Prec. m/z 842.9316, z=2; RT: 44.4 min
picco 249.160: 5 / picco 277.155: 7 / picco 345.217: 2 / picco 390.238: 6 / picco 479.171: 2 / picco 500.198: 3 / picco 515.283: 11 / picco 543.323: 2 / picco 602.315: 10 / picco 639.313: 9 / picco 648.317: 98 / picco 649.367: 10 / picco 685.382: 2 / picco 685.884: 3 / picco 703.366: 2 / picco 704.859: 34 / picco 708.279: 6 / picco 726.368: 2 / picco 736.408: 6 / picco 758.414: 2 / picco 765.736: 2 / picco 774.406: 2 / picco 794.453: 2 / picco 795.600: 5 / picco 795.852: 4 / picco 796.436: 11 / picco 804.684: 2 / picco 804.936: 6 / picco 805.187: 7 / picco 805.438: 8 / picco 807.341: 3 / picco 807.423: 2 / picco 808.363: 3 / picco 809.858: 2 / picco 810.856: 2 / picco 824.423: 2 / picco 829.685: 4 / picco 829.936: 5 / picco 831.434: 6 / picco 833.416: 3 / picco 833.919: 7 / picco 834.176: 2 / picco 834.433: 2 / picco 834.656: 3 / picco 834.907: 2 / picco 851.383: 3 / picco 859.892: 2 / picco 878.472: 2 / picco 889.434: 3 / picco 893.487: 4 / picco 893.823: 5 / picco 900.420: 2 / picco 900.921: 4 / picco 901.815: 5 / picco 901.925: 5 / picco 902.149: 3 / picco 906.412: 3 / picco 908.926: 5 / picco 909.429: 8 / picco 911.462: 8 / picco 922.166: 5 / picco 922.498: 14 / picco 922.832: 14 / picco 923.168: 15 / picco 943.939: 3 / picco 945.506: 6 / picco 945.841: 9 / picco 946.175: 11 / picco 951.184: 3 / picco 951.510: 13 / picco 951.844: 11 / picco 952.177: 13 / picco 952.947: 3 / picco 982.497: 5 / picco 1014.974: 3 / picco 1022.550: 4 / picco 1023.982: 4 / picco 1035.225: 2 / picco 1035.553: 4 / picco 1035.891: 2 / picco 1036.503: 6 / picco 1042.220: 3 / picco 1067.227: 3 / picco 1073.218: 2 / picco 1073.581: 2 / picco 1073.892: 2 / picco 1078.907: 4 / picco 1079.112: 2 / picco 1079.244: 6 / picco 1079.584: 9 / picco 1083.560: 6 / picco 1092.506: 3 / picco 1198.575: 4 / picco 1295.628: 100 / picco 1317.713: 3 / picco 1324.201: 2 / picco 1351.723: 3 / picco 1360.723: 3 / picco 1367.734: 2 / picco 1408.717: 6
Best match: YIIPDTADFPYTIR (confidence 99%)
PTMs: none
Chemical formula: C80H117N17O23
Share of listed intensity explained: 47%
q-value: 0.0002
Source protein: Polyribonucleotide nucleotidyltransferase (pnp, Q99UJ8)
Order taken from the database: Y1-I2, P10-R14
Fragment annotation:
- a2, 249.160
- b2, 277.155
- b3, 390.238
- int. PDTAD, 500.198
- b5, 602.315
- y11-H2O^2+, 639.313
- y11^2+, 648.317
- y5, 649.367
- b6, 703.366
- y12^2+, 704.859
- b7, 774.406
- y6, 796.436
- b8, 889.434
- y7, 911.462
- y8, 982.497
- b9, 1036.503
- y10, 1198.575
- y11, 1295.628
- y12, 1408.717

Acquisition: The sample derives from Staphylococcus aureus. Activity-based protein profiling was used to find active retaining glycosidases in methicillin-resistant Staphylococcus aureus as possible drug targets. Live USA300 JE2 cells were labelled with a cocktail of three biotinylated glycosidase probes or with DMSO vehicle, in three biological replicates, and the probe-bound proteins were enriched on streptavidin and identified by LC-MS/MS. Candidate enzymes were then tested by CRISPRi silencing for growth, biofilm formation and virulence. The sample: strain: USA300 JE2; material: cells; medium: tryptic soy agar with 100 mM MgCl2; time: 24 h growth; extract: streptavidin enrichment of probe-labelled proteins. The digestion used trypsin. Spectra were recorded on LTQ Orbitrap using CID fragmentation.